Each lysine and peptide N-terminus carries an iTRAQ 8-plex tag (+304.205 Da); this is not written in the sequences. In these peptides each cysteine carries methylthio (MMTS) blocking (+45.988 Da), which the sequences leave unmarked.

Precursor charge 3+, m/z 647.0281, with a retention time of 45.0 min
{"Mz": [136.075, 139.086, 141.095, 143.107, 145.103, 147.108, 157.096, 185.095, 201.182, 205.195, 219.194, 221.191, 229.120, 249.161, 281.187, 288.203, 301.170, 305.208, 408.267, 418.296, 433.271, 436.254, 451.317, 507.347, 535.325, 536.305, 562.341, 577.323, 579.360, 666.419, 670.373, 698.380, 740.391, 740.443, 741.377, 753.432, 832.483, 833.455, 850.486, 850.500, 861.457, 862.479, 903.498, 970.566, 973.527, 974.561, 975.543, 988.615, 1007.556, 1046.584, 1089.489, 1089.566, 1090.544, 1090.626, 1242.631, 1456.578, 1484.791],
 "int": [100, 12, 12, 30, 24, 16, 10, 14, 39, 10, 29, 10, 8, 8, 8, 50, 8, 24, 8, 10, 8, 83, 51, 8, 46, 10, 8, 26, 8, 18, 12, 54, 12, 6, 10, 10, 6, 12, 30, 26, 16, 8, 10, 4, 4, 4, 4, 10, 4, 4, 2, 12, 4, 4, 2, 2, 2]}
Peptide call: MVYYLDPSSQK
Probability correct: 0.90
Modifications: only the fixed ones | Theoretical neutral mass: 1938.0382 Da | Bond coverage: 8 of 10 | Species: Homo sapiens | Residues the ladder does not order: L5-D6, S9-Q10
Fragment matches: 451.317 = y1 | 666.419 = y3 | 753.432 = y4 | 850.500 = y5 | 436.254 = b1 | 535.325 = b2 | 698.380 = b3 | 861.457 = b4 | 1089.566 = b6 | 562.341 = y2-17 | 832.483 = y5-18 | 833.455 = y5-17 | 408.267 = a1 | 157.096 = int PS-28 | 185.095 = int PS | 229.120 = int LD | 136.075 = imm Y

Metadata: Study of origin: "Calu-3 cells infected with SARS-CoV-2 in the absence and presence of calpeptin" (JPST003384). Sample from Homo sapiens. Recorded for this sample: strain: Calu-3; material: cells. Cleaved with trypsin. Which instrument? TripleTOF 5600.